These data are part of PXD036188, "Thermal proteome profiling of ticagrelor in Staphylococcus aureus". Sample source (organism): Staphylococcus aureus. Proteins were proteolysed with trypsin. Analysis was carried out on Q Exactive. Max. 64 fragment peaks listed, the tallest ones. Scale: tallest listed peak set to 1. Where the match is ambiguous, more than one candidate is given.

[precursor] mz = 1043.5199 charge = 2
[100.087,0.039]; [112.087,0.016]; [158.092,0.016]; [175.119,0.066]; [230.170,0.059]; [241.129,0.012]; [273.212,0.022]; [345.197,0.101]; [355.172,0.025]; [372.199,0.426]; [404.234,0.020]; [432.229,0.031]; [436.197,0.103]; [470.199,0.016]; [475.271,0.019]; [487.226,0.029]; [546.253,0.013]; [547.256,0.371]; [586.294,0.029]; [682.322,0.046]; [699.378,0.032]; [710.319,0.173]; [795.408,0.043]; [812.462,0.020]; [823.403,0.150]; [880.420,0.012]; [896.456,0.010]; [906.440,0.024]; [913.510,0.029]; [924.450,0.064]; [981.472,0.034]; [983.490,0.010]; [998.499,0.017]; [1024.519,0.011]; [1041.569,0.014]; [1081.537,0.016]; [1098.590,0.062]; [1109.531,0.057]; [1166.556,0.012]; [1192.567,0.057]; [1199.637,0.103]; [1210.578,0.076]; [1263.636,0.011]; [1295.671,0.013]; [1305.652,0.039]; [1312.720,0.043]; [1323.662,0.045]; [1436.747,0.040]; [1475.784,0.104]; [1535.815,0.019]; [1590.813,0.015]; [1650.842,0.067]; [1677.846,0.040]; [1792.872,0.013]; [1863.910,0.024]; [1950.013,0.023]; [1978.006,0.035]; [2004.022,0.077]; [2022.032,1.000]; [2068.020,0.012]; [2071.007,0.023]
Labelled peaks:
175.119 → y1+
436.197 → y4+
1263.636 → y12+
345.197 → b1+
432.229 → b2+
547.256 → b3+
710.319 → b4+
823.403 → b5+
924.450 → b6+
981.472 → b7+
1109.531 → b8+
1210.578 → b9+
1323.662 → b10+
1436.747 → b11+
1535.815 → b12+
1650.842 → b13+
158.092 → y1-NH3+
372.199 → y4-CH4SO+
487.226 → y5-CH4SO+
586.294 → y6-CH4SO+
699.378 → y7-CH4SO+
812.462 → y8-CH4SO+
913.510 → y9-CH4SO+
1041.569 → y10-CH4SO+
1098.590 → y11-CH4SO+
1199.637 → y12-CH4SO+
1312.720 → y13-CH4SO+
1475.784 → y14-CH4SO+
1590.813 → y15-CH4SO+
1677.846 → y16-CH4SO+
906.440 → b6-H2O+
1192.567 → b9-H2O+
1305.652 → b10-H2O+
404.234 → a2+
682.322 → a4+
795.408 → a5+
896.456 → a6+
1081.537 → a8+
1295.671 → a10+
112.087 → immonium R-NH3
230.170 → intact tag
ID: (tmt)-DSDYITGQTIIVDGGM(ox)R, confident
Modified residues: a TMT 6/10/11-plex tag on the N-terminus and oxidation on M16 | Explained intensity: 66% | From protein: Diacetyl reductase [(S)-acetoin forming] (butA, P66775) | Protein's organism: Staphylococcus aureus | Observed mass: 2085.025 Da | Order not fixed by the main ion series: G14-M16